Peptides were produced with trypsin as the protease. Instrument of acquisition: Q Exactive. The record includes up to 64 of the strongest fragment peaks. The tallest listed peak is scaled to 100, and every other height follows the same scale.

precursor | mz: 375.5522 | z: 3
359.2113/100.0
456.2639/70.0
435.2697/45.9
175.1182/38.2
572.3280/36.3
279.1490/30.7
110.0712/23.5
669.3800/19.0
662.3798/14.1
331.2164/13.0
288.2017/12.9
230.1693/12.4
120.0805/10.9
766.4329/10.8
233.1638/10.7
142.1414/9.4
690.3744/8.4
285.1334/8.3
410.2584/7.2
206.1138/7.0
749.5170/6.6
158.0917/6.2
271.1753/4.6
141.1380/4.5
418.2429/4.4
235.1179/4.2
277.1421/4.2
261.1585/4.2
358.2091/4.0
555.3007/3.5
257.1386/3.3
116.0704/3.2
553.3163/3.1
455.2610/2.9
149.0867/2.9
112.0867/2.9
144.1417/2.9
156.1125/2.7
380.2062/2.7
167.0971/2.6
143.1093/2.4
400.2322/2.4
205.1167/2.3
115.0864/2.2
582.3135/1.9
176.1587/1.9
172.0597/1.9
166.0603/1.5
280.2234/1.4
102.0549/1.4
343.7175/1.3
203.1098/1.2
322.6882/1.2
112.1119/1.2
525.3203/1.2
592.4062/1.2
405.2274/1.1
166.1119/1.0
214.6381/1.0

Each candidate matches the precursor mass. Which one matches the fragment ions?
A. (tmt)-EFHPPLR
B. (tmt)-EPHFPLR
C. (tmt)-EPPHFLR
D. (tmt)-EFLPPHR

The answer is C.

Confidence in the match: high
Fragment ions:
m/z 102.0549: Imm-E
m/z 110.0712: Imm-H
m/z 112.0867: Imm-R-NH3
m/z 120.0805: Imm-F
m/z 158.0917: y1-NH3
m/z 175.1182: y1
m/z 230.1693: whole tag
m/z 233.1638: int. FL-CO
m/z 235.1179: int. PH
m/z 257.1386: int. HF-CO
m/z 261.1585: int. FL
m/z 271.1753: y2-NH3
m/z 285.1334: int. HF
m/z 288.2017: y2
m/z 331.2164: a1
m/z 359.2113: b1
m/z 418.2429: y3-NH3
m/z 435.2697: y3
m/z 456.2639: b2
m/z 525.3203: a3
m/z 553.3163: b3
m/z 555.3007: y4-NH3
m/z 572.3280: y4
m/z 662.3798: a4
m/z 669.3800: y5
m/z 690.3744: b4
m/z 766.4329: y6